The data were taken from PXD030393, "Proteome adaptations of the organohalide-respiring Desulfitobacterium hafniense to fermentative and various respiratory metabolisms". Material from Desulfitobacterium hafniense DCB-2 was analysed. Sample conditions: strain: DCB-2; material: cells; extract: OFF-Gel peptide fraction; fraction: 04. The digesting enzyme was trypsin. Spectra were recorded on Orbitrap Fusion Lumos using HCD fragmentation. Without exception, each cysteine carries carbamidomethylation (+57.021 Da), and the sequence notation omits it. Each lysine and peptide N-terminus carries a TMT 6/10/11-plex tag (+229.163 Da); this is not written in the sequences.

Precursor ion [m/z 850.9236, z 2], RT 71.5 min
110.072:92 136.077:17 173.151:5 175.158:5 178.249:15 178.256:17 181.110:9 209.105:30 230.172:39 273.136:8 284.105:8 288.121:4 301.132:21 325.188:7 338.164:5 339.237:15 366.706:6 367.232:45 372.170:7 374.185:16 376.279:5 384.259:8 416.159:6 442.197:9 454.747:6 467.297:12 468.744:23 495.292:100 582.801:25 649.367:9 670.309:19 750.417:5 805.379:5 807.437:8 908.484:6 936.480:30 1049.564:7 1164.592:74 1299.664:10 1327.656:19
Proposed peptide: HQPGTGEIDYHAF, 0.99
Calculated mass: 1699.8157 Da; Matched intensity: 85%; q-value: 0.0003; Organism: Desulfitobacterium hafniense; Observed mass: 1699.833 Da
Fragment matches: 110.072 = H immonium | 136.077 = Y immonium | 181.110 = internal-HA-CO | 209.105 = internal-HA | 230.172 = intact tag | 273.136 = internal-YH-CO | 288.121 = internal-TGE | 301.132 = internal-YH | 339.237 = a1 | 367.232 = b1 | 372.170 = internal-YHA | 374.185 = y3 | 416.159 = internal-DYH | 442.197 = internal-PGTGE | 467.297 = a2 | 468.744 = b7++ | 495.292 = b2 | 582.801 = b9++ | 649.367 = b4 | 750.417 = b5 | 807.437 = b6 | 908.484 = a7 | 936.480 = b7 | 1049.564 = b8 | 1164.592 = b9 | 1299.664 = a10 | 1327.656 = b10